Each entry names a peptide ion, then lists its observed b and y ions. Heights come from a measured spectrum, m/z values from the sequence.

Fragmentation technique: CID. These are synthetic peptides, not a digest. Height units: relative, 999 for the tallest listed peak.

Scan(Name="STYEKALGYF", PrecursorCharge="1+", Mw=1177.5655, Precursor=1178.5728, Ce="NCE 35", peakList=[(481.193,90,"b4"),(499.255,20,"y4"),(609.288,90,"b5"),(680.325,320,"b6"),(698.387,90,"y6"),(793.409,440,"b7"),(827.430,40,"y7"),(850.430,230,"b8"),(990.493,60,"y8"),(1013.494,999,"b9")])

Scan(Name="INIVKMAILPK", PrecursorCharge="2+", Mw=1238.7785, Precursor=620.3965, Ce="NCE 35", peakList=[(228.134,190,"b2"),(244.166,260,"y2"),(341.218,150,"b3"),(357.250,70,"y3"),(400.757,20,"y7^2+"),(440.287,70,"b4"),(470.334,999,"y4"),(498.817,10,"b9^2+"),(506.833,200,"y9^2+"),(541.371,80,"y5"),(547.344,10,"b10^2+"),(563.854,210,"y10^2+"),(568.382,10,"b5"),(672.411,250,"y6"),(699.422,50,"b6"),(770.459,20,"b7"),(800.506,290,"y7"),(883.543,150,"b8"),(899.575,340,"y8"),(996.627,480,"b9"),(1012.659,190,"y9")])

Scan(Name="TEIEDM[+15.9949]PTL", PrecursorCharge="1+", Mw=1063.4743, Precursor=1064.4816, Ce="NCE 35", peakList=[(330.202,100,"y3"),(344.182,10,"b3"),(473.224,50,"b4"),(477.238,160,"y4"),(588.251,80,"b5"),(592.265,90,"y5"),(721.307,70,"y6"),(735.287,999,"b6"),(832.339,50,"b7"),(834.391,500,"y7"),(933.387,290,"b8")])

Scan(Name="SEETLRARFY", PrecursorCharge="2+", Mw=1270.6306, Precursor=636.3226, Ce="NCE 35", peakList=[(182.081,10,"y1"),(217.082,110,"b2"),(329.150,80,"y2"),(346.124,60,"b3"),(413.240,40,"y6^2+"),(447.172,160,"b4"),(463.764,470,"y7^2+"),(472.251,450,"b8^2+"),(485.251,70,"y3"),(528.285,999,"y8^2+"),(545.786,120,"b9^2+"),(556.288,300,"y4"),(592.807,40,"y9^2+"),(716.357,110,"b6"),(787.394,30,"b7"),(926.521,250,"y7")])

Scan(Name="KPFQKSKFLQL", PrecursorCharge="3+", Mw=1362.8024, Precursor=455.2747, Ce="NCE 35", peakList=[(132.102,40,"y1"),(226.155,40,"b2"),(260.160,20,"y2"),(315.192,20,"b5^2+"),(358.708,30,"b6^2+"),(368.224,10,"y6^2+"),(373.245,20,"y3"),(422.756,20,"b7^2+"),(432.271,30,"y7^2+"),(496.290,30,"b8^2+"),(501.282,30,"b4"),(552.832,150,"b9^2+"),(569.835,30,"y9^2+"),(616.861,999,"b10^2+"),(618.361,460,"y10^2+"),(629.377,40,"b5"),(648.408,10,"y5"),(735.440,50,"y6")])

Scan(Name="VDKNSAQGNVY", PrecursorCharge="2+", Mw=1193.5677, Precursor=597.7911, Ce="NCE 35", peakList=[(182.081,60,"y1"),(215.103,30,"b2"),(281.150,100,"y2"),(343.198,30,"b3"),(395.193,10,"y3"),(400.698,30,"b8^2+"),(452.214,110,"y4"),(457.241,40,"b4"),(457.720,120,"b9^2+"),(490.743,180,"y9^2+"),(507.254,999,"b10^2+"),(544.273,50,"b5"),(548.257,30,"y10^2+"),(580.273,320,"y5"),(615.310,140,"b6"),(651.310,50,"y6"),(738.342,20,"y7"),(743.368,350,"b7"),(800.390,50,"b8"),(852.385,50,"y8"),(914.433,160,"b9"),(980.480,90,"y9"),(1013.501,120,"b10"),(1095.506,20,"y10")])

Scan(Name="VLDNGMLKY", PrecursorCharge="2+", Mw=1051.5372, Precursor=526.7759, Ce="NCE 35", peakList=[(182.081,160,"y1"),(213.160,270,"b2"),(310.176,200,"y2"),(328.187,70,"b3"),(420.700,30,"y7^2+"),(423.260,80,"y3"),(436.239,90,"b8^2+"),(442.230,30,"b4"),(477.242,120,"y8^2+"),(499.251,20,"b5"),(554.301,30,"y4"),(611.322,90,"y5"),(630.292,40,"b6"),(725.365,130,"y6"),(743.376,130,"b7"),(840.392,999,"y7"),(871.471,300,"b8"),(953.476,90,"y8")])

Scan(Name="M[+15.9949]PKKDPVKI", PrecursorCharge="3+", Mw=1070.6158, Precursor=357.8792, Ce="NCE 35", peakList=[(132.102,10,"y1"),(228.663,130,"y4^2+"),(245.095,20,"b2"),(251.146,20,"b4^2+"),(260.197,70,"y2"),(286.176,50,"y5^2+"),(308.660,999,"b5^2+"),(350.224,10,"y6^2+"),(406.720,10,"b7^2+"),(414.271,20,"y7^2+"),(456.318,569,"y4"),(462.797,70,"y8^2+"),(470.768,90,"b8^2+"),(501.285,30,"b4"),(616.312,50,"b5")])

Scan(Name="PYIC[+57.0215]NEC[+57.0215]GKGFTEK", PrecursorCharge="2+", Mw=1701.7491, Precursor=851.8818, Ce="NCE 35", peakList=[(261.123,180,"b2"),(276.155,30,"y2"),(374.207,150,"b3"),(377.203,140,"y3"),(524.271,90,"y4"),(528.245,20,"y9^2+"),(534.238,110,"b4"),(581.293,470,"y5"),(585.266,30,"y10^2+"),(590.250,10,"b10^2+"),(648.281,80,"b5"),(663.784,20,"b11^2+"),(665.282,240,"y11^2+"),(709.388,90,"y6"),(714.308,80,"b12^2+"),(721.824,999,"y12^2+"),(766.409,280,"y7"),(777.324,220,"b6"),(778.829,180,"b13^2+"),(803.355,390,"y13^2+"),(926.440,440,"y8"),(937.354,100,"b7"),(994.376,30,"b8"),(1055.483,230,"y9"),(1122.471,340,"b9"),(1169.526,410,"y10"),(1179.492,70,"b10"),(1326.561,230,"b11"),(1329.556,659,"y11"),(1427.608,110,"b12"),(1442.640,210,"y12"),(1556.651,80,"b13"),(1605.704,20,"y13")])

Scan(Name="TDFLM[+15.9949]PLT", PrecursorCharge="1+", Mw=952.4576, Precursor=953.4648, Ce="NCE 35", peakList=[(330.202,40,"y3"),(364.150,60,"b3"),(477.238,130,"y4"),(590.322,20,"y5"),(624.270,999,"b5"),(721.323,30,"b6"),(737.390,30,"y6"),(834.407,460,"b7")])

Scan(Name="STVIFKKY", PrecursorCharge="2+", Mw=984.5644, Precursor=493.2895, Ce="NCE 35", peakList=[(182.081,370,"y1"),(189.087,160,"b2"),(288.155,190,"b3"),(293.173,70,"y4^2+"),(310.176,290,"y2"),(338.705,40,"b6^2+"),(349.715,50,"y5^2+"),(399.250,999,"y6^2+"),(401.239,150,"b4"),(402.753,300,"b7^2+"),(438.271,150,"y3"),(449.773,160,"y7^2+"),(548.308,100,"b5"),(585.340,599,"y4"),(676.403,70,"b6"),(698.424,819,"y5"),(797.492,370,"y6"),(804.498,430,"b7")])

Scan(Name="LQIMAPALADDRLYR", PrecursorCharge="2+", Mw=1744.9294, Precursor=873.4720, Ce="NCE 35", peakList=[(338.182,60,"y2"),(355.234,160,"b3"),(451.266,430,"y3"),(454.733,20,"y7^2+"),(486.274,40,"b4"),(511.275,70,"y8^2+"),(546.793,20,"y9^2+"),(557.312,120,"b5"),(595.320,529,"y10^2+"),(607.367,999,"y4"),(630.838,280,"y11^2+"),(654.364,100,"b6"),(696.359,280,"y12^2+"),(704.884,549,"b13^2+"),(722.394,929,"y5"),(725.401,80,"b7"),(752.901,460,"y13^2+"),(786.416,40,"b14^2+"),(816.930,130,"y14^2+"),(837.421,110,"y6"),(838.486,170,"b8"),(908.458,70,"y7"),(909.523,90,"b9"),(1021.543,50,"y8"),(1024.550,180,"b10"),(1092.580,40,"y9"),(1139.577,180,"b11"),(1189.632,350,"y10"),(1260.670,90,"y11"),(1295.678,100,"b12"),(1391.710,60,"y12"),(1408.762,30,"b13"),(1504.794,40,"y13"),(1571.825,340,"b14")])